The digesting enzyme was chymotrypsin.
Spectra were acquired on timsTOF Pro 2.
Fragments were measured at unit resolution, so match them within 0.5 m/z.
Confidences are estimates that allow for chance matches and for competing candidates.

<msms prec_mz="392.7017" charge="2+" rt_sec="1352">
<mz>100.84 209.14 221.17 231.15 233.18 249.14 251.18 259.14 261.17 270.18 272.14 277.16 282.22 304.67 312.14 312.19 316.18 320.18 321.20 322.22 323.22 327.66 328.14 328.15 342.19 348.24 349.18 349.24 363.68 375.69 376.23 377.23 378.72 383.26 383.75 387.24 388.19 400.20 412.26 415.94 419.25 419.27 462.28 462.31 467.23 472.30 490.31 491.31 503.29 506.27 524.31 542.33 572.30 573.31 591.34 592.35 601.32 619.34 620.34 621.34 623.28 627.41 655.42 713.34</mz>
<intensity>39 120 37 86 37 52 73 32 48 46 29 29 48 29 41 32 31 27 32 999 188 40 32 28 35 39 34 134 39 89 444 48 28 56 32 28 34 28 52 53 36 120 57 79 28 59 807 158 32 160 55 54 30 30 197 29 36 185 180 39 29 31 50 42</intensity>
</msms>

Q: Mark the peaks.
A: 713.34 (y6), 209.14 (b2), 322.22 (b3), 419.27 (b4), 490.31 (b5), 619.34 (b6), 277.16 (y2-H2O), 472.30 (b5-H2O), 601.32 (b6-H2O), 591.34 (a6), 491.31 (b5 isotope)

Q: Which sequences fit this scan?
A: AHLPAEF - almost certain, 99%

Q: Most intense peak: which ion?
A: At m/z 322.22 the ion is b3, which denotes the first 3 residues (AHL), charge 1+.

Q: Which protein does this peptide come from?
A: Hemoglobin subunit alpha (HBA1, P69905), residues 112 to 118.